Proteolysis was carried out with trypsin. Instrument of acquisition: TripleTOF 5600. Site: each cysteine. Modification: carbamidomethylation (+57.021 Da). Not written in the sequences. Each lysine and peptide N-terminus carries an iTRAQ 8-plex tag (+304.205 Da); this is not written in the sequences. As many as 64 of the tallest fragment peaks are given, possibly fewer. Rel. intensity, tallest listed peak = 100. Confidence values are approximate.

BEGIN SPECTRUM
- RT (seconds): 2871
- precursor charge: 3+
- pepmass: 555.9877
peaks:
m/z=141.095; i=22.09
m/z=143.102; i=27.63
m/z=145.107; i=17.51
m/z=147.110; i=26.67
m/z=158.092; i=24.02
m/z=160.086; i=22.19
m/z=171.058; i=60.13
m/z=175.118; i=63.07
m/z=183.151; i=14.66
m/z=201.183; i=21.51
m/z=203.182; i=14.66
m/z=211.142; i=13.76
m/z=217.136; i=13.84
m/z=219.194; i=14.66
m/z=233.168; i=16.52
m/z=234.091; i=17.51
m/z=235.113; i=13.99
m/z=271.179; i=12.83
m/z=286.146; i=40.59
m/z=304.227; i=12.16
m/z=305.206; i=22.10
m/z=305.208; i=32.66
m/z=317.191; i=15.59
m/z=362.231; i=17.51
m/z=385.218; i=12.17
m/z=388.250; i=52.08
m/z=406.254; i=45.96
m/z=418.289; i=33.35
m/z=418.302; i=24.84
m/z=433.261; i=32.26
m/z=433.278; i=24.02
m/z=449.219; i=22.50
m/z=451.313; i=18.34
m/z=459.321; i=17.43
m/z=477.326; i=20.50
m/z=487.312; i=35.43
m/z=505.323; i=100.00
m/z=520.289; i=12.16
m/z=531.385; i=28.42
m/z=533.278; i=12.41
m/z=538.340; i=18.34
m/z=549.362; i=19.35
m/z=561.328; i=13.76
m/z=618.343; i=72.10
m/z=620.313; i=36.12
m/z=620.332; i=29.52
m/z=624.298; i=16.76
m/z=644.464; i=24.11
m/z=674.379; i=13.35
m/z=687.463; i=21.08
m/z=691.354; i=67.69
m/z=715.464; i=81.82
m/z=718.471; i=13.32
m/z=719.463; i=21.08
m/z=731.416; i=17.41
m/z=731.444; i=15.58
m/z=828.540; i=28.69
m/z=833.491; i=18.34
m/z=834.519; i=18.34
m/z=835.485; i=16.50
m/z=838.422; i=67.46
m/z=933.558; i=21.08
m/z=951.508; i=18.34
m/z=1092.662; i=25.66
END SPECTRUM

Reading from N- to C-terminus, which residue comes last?
Arginine, i.e. R.

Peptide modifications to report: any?
None.

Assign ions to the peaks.
y1 (175.118), y4 (533.278), y5 (620.313), y6 (691.354), y7 (838.422), y8 (951.508), b1 (406.254), b2 (505.323), b4 (715.464), b5 (828.540), y1-NH3 (158.092), y2-NH3 (286.146), y3-NH3 (385.218), b2-H2O (487.312), a2 (477.326), a4 (687.463), cleaved tag (305.208)

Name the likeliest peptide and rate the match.
* TVPLLFASMVQR	99%

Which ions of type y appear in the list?
y1, y4, y5, y6, y7 and y8.

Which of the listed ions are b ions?
b1, b2, b4 and b5.

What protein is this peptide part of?
Long-chain fatty acid transport protein 4 (Slc27a4, Q91VE0), residues 75 to 86.

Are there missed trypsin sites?
No site was missed.